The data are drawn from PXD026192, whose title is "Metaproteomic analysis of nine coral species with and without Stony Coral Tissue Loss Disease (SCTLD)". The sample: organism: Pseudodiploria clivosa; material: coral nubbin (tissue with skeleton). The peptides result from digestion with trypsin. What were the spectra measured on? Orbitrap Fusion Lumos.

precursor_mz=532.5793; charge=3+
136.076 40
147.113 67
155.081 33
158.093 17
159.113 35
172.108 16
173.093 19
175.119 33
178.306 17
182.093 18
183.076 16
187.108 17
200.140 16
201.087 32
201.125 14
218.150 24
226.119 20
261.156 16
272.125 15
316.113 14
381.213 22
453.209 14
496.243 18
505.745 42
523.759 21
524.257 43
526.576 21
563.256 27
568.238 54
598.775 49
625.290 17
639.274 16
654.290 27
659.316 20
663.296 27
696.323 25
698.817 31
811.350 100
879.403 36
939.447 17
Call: unknown